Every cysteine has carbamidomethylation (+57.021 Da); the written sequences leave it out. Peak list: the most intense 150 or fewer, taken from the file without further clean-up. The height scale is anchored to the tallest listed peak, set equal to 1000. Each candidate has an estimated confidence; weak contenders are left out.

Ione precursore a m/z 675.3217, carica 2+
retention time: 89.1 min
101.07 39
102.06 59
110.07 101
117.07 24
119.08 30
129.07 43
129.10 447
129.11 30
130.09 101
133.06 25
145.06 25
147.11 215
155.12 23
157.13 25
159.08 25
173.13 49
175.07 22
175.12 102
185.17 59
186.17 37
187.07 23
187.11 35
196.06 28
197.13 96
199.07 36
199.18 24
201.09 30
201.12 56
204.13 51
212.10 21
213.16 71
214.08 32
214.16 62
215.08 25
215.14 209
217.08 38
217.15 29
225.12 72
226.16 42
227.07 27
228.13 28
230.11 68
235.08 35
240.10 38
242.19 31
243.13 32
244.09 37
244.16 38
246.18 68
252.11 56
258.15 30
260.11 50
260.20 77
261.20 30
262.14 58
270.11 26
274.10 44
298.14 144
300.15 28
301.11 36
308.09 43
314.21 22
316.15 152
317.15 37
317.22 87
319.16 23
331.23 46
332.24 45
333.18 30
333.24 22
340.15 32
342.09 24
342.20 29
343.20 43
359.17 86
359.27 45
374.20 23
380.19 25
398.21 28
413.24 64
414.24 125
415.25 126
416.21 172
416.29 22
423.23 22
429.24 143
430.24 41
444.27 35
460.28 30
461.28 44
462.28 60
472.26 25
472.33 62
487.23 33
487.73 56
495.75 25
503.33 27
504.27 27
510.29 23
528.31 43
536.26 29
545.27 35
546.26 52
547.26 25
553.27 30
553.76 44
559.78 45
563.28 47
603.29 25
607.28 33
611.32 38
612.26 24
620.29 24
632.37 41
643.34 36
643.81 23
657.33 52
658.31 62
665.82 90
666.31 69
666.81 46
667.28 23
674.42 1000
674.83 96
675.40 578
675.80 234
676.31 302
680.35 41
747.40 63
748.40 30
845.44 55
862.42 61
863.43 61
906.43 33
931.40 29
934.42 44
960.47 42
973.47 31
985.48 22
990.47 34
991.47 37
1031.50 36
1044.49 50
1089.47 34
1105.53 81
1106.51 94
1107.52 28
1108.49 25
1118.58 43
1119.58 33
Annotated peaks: 147.11 y1+ +K; 262.14 y2+ +D; 319.16 y3+ +G; 416.21 y4+ +P; 563.28 y5+ +F; 845.44 y8+ +GPK; 423.23 y8++; 960.47 y9+ +D; 559.78 y11++ +SA; 603.29 y12++ +S; 145.06 b2+ +GS; 934.42 b10+; 1031.50 b11+ +P; 129.10 y1-H2O+; 130.09 y1-NH3+; 398.21 y4-H2O+; 545.27 y5-H2O+; 546.26 y5-NH3+; 214.08 b3-H2O+; 301.11 b4-H2O+; 117.07 a2+; 906.43 a10+
Putative peptide: GSSSADGPKFPGDK (almost certain)
Formula: C57H88N16O22
Theoretical neutral mass: 1348.6259 Da
Organism: Danio rerio
Observed mass: 1348.629 Da

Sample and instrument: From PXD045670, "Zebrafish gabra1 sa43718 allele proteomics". Sample origin: Danio rerio. Sample conditions: material: whole brain homogenate. Protein digestion was performed with trypsin. Analysis was carried out on Q Exactive.